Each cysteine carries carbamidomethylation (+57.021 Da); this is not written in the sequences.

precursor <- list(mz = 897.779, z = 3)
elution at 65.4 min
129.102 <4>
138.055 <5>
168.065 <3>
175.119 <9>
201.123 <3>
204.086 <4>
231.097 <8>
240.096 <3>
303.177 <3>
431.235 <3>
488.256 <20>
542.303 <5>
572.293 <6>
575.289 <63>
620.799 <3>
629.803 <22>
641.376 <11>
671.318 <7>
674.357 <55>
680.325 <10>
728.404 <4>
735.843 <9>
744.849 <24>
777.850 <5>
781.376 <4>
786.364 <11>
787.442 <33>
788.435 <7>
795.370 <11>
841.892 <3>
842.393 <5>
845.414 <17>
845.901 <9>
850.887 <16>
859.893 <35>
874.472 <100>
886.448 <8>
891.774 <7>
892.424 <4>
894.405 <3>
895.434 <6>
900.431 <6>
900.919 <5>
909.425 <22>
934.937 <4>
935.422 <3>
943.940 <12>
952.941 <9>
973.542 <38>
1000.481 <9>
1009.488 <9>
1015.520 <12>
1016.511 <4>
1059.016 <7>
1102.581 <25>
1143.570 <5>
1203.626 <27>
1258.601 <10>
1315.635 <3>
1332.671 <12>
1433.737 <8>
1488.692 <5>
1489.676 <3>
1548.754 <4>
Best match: KRQEVSGTEQDTETEVSLVSGQQR
Est. probability: 99%
Elemental formula: C108H183N35O45
Calculated monoisotopic mass: 2690.3107 Da
Explained intensity: 87%
Bonds covered: 18 of 23
Protein: Ankyrin-1 (Ank1, Q02357)
Residues: 1644-1667
Protein's organism: Mus musculus
Measured neutral mass: 2690.315 Da
Order not fixed by the main ion series: K1-E4, G7-E9
Peak assignments: y1 175.119 | internal SL 201.123 | internal TE 231.097 | y2 303.177 | y3 431.235 | y4 488.256 | b4 542.303 | b10++ 572.293 | y5 575.289 | b11-H2O++ 620.799 | b11++ 629.803 | b5 641.376 | b12-H2O++ 671.318 | y6 674.357 | b12++ 680.325 | b6 728.404 | b13-H2O++ 735.843 | b13++ 744.849 | b14-H2O++ 786.364 | y7 787.442 | b14++ 795.370 | b15-H2O++ 850.887 | b15++ 859.893 | y8 874.472 | precursor-H2O+++ 891.774 | b16-H2O++ 900.431 | b16-NH3++ 900.919 | b16++ 909.425 | b17-H2O++ 943.940 | b17++ 952.941 | y9 973.542 | b18-H2O++ 1000.481 | b18++ 1009.488 | b9 1015.520 | b19++ 1059.016 | y10 1102.581 | b10 1143.570 | y11 1203.626 | b11 1258.601 | y12-NH3 1315.635 | y12 1332.671 | y13 1433.737 | b13 1488.692 | y14 1548.754

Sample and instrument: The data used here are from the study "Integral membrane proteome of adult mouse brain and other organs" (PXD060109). The sample analysed here came from Mus musculus. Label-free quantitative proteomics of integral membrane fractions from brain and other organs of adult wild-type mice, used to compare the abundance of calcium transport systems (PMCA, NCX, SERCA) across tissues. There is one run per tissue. Sample details: genotype: wild type; material: lung; extract: integral membrane fraction (carbonate-extracted); time: adult. Digested with trypsin.